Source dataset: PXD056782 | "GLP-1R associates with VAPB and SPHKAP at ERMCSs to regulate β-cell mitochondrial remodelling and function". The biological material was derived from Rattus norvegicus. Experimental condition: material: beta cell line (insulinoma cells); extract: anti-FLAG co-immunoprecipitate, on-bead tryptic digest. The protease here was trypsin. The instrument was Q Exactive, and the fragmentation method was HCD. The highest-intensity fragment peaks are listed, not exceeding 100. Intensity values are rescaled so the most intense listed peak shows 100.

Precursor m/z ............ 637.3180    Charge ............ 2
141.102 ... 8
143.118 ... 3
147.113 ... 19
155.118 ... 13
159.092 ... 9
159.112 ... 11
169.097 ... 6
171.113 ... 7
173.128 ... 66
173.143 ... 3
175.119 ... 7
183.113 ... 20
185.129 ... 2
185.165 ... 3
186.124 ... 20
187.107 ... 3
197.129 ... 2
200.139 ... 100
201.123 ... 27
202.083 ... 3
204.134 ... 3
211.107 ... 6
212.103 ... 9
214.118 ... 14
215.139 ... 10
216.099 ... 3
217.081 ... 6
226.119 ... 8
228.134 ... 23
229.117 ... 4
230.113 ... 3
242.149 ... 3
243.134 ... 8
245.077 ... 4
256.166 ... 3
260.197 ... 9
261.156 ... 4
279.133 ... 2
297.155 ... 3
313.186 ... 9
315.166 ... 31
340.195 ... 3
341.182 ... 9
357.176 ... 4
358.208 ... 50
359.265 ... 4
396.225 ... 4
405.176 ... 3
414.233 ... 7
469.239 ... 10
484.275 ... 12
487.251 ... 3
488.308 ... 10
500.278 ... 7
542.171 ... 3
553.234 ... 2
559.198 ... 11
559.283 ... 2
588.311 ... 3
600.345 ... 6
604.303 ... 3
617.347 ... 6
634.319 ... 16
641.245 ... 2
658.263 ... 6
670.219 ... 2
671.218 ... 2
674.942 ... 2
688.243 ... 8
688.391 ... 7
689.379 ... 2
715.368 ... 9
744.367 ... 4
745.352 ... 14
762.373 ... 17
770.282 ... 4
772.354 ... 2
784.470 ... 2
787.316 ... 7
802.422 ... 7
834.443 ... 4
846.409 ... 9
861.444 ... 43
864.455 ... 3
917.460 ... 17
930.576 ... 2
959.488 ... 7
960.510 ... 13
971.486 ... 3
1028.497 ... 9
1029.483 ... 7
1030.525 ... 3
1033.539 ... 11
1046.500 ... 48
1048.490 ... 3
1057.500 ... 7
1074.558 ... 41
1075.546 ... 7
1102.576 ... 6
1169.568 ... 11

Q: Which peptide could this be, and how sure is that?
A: NIEDNAEEVIK
Certainty: 99%

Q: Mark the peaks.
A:
ion	m/z
a2	200.139
y9	1046.500
b2	228.134
y1	147.113
y8	917.460
y4	488.308
y2	260.197
y9-H2O	1028.497
y7	802.422
y9-NH3	1029.483
y6	688.391
y5	617.347
b2-NH3	211.107
b3	357.176
y3	359.265

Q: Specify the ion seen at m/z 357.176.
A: The peak at m/z 357.176 is the ion b3, which here means the first 3 residues (NIE), charge 1+.

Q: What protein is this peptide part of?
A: Structural maintenance of chromosomes protein (Smc4, A0A8I5ZMN6), residues 962 to 972.

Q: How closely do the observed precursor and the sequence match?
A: The calculated m/z equals 637.3172; accordingly, the error equals +1.3 ppm.

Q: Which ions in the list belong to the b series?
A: b2 and b3.